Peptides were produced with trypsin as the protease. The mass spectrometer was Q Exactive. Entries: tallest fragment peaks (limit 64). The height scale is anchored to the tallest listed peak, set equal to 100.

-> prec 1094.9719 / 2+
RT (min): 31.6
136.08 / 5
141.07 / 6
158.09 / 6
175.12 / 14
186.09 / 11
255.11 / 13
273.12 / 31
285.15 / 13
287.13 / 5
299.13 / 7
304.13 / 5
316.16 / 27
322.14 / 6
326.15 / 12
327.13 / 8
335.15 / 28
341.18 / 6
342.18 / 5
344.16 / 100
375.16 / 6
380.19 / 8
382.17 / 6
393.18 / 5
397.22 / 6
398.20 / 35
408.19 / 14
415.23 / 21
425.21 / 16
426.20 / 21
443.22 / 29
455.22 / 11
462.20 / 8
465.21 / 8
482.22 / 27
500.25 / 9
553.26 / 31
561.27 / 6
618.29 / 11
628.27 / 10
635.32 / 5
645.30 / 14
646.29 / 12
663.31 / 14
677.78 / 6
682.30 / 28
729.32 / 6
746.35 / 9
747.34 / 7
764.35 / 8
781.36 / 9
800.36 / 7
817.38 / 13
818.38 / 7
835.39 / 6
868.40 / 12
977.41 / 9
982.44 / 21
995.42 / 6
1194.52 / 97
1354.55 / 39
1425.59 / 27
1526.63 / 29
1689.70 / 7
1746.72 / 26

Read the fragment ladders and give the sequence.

Taking the precursor at m/z 1094.9719 with its charge of 2+, we get a neutral mass of 2187.929 Da.

y-ion series, C-terminus onward, starting at 19.018 (water plus a proton):
y1 175.12: +156.10 = R
y2 335.15: +160.03 = C(+57.02)
y3 482.22: +147.07 = F
y4 553.26: +71.04 = A
y5 682.30: +129.04 = E
y6 781.36: +99.06 = V
y7 868.40: +87.04 = S
y8 982.44: +114.04 = N
y10 1194.52: +212.08 = a gap consistent with D + P
y11 1354.55: +160.03 = C(+57.02)
y12 1425.59: +71.04 = A
y13 1526.63: +101.04 = T
y14 1689.70: +163.07 = Y
y15 1746.72: +57.02 = G
How far from the last y ion to MH+? 442.22 = residues left unassigned

The b series is read from the N-terminus and starts from a proton (1.007):
b ion 273.12: +272.11 = residues left unassigned
b ion 344.16: +71.04 = A
b ion 443.22: +99.06 = V
b ion 500.25: +57.03 = G
b ion 663.31: +163.06 = Y
b ion 764.35: +101.04 = T
b ion 835.39: +71.04 = A
b ion 995.42: +160.03 = C(+57.02)

What the steps support is [272.11]AVGYTAC[Carbamidomethyl][212.08]NSVEAFC[Carbamidomethyl]R; they leave the rest open.

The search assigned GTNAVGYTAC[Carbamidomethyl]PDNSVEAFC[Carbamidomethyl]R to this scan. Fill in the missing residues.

Gap 272.11 -> GTN (272.112)
Gap 212.08 -> PD (212.080)
Peptide mass: 2187.931 Da (calculated).

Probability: 0.99
Annotation:
mz,ion
136.08,immonium Y
141.07,b2-H2O
158.09,y1-NH3
175.12,y1
186.09,NA internal
255.11,b3-H2O
273.12,b3
285.15,NAV internal
287.13,TNA internal
304.13,GYT-H2O internal
316.16,a4
322.14,GYT internal
326.15,b4-H2O
327.13,b4-NH3
335.15,y2
342.18,NAVG internal
344.16,b4
393.18,GYTA internal
415.23,a5
425.21,b5-H2O
426.20,b5-NH3
443.22,b5
482.22,y3
500.25,b6
553.26,y4
635.32,a7
645.30,b7-H2O
646.29,b7-NH3
663.31,b7
677.78,y11^2+
682.30,y5
746.35,b8-H2O
764.35,b8
781.36,y6
817.38,b9-H2O
835.39,b9
868.40,y7
977.41,b10-H2O
982.44,y8
995.42,b10
1194.52,y10
1354.55,y11
1425.59,y12
1526.63,y13
1689.70,y14
1746.72,y15